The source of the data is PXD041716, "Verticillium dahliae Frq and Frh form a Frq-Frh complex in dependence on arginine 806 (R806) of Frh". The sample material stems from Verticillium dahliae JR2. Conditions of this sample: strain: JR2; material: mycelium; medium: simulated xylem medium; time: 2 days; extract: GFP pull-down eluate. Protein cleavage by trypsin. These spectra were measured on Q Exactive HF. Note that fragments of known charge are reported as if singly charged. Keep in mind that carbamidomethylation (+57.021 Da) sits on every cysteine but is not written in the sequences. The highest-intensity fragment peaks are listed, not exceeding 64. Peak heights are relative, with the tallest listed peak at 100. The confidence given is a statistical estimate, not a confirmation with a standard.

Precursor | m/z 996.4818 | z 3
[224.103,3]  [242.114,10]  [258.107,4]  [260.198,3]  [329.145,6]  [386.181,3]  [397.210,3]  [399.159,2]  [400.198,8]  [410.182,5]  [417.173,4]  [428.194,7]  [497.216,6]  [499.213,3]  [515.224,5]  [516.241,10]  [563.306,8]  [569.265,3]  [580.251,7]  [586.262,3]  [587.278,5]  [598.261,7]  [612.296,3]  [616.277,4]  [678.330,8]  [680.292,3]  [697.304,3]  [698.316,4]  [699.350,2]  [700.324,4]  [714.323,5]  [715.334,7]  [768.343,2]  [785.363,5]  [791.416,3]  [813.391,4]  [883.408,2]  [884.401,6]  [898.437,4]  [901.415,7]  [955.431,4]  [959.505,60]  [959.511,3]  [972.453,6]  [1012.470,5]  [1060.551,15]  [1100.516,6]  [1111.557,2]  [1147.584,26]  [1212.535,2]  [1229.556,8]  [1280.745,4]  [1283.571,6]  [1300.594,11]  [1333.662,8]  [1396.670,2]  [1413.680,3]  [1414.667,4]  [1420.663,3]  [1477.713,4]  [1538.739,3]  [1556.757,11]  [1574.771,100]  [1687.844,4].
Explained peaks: y15 at 1574.771; y9 at 959.505; y11 at 1147.584; y10 at 1060.551; b12 at 1300.594; y15-18 at 1556.757; int. PGS at 242.114; b5 at 516.241; y12 at 1333.662; y6 at 678.330; b11 at 1229.556; y5 at 563.306; int. PGSW at 428.194; b7 at 715.334; b8 at 901.415; b12-17 at 1283.571; int. AQE at 329.145; b9 at 972.453; b10 at 1100.516; b6 at 587.278; int. WAQE at 515.224; y16 at 1687.844; int. QE at 258.107; int. PGSWST at 616.277; b4 at 417.173; b9-17 at 955.431; b7-17 at 698.316; y14 at 1477.713; b13 at 1413.680; y7 at 791.416; int. AQW at 386.181; y2 at 260.198; b5-17 at 499.213; int. PGS-18 at 224.103; int. PAID at 397.210; b6-18 at 569.265; b11-17 at 1212.535; b8-18 at 883.408; b4-18 at 399.159
Peptide: SNSQVAQWAQEAIPGSWSTPAIDSSELK
Chance of being right: 99%
Elemental formula: C130H199N35O46
Theoretical neutral mass: 2986.4308 Da
Matched intensity: 79%
Cleavages seen: 19 of 27
Measured neutral mass: 2986.424 Da
Cleavage: one end was not made by the enzyme